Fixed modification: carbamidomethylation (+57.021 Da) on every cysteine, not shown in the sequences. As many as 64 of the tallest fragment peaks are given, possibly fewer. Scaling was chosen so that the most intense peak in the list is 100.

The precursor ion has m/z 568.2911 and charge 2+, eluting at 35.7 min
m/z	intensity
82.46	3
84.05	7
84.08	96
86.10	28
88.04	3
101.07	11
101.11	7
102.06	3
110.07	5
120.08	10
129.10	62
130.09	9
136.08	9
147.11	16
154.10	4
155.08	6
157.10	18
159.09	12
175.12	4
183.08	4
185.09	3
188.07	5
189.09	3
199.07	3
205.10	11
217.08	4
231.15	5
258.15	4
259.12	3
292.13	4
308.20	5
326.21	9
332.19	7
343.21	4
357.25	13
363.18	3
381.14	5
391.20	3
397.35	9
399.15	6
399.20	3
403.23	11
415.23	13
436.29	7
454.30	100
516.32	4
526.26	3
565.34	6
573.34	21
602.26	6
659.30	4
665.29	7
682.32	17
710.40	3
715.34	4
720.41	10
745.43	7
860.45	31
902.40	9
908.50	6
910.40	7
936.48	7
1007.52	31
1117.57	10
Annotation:
  147.11 y1
  332.19 y3
  403.23 y4
  516.32 y5
  573.34 y6
  720.41 y7
  936.48 y9
  1007.52 y10
  129.10 y1-H2O
  130.09 y1-NH3
  258.15 y2-NH3
  183.08 b2-NH3
  399.15 b4-NH3
  602.26 b6-H2O
  715.34 b7-H2O
  101.07 a1
  84.05 imm Q-NH3
  84.08 imm K-NH3
  86.10 imm L/I
  88.04 imm D
  101.11 imm K
  120.08 imm F
Call: QADTFGLAGQK
Reliability: 99%
Other candidates: none in contention
Elemental formula: C49H78N14O17 | Error: +0.6 ppm | Explained intensity: 48%
Likely co-fragmented peptide: KFDYQPPLK (2+, m/z 568.31): y3 357.25, b3 391.20, y4 454.30, b5 682.32, y6 745.43, y7 860.45

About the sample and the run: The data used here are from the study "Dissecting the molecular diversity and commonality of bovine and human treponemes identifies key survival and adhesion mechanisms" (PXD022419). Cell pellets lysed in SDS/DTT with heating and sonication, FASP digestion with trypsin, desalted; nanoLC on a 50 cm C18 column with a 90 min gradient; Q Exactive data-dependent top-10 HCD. Conditions of this sample: organism: Treponema phagedenis; material: cell pellet. Proteolysis: trypsin. Acquisition was done on Q Exactive.